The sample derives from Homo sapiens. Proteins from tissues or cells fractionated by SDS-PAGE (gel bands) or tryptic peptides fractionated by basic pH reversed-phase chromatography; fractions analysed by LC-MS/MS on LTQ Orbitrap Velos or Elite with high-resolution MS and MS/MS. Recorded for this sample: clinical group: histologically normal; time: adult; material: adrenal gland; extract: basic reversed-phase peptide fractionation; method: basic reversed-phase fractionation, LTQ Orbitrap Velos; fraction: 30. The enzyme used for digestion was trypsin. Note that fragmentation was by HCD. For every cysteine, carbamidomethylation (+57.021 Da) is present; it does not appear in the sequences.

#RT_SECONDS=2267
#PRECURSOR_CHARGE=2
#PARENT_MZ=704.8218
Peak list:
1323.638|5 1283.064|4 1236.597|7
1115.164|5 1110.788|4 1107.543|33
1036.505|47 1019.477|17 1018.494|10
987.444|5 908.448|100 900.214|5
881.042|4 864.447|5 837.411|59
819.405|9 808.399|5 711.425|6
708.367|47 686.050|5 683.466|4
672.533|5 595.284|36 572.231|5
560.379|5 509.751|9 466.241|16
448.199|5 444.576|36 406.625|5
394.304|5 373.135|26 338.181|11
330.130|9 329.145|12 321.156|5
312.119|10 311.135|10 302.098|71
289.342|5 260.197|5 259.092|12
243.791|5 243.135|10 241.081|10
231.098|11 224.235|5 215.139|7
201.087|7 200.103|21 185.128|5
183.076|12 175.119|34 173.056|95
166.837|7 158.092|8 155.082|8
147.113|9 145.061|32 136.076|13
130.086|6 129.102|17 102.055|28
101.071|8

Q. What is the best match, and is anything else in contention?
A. (carb)-EEAQAEIEQYR
Certainty: high

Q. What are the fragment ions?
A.
  175.119 y_1+
  338.181 y_2+
  466.241 y_3+
  595.284 y_4+
  708.367 y_5+
  837.411 y_6+
  908.448 y_7+
  1036.505 y_8+
  1107.543 y_9+
  173.056 b_1+
  302.098 b_2+
  373.135 b_3+
  572.231 b_5+
  158.092 y_1-NH3+
  321.156 y_2-NH3+
  819.405 y_6-H2O+
  1018.494 y_8-H2O+
  1019.477 y_8-NH3+
  509.751 y_8-H2O++
  145.061 a_1+
  183.076 int EA-H2O
  200.103 int AQ
  201.087 int EA
  215.139 int EI-CO
  243.135 int EI
  311.135 int EAQ-H2O
  329.145 int EAQ
  101.071 Q immonium
  102.055 E immonium
  136.076 Y immonium

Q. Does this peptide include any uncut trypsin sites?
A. None were missed.

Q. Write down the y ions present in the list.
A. y1, y2, y3, y4, y5, y6, y7, y8 and y9.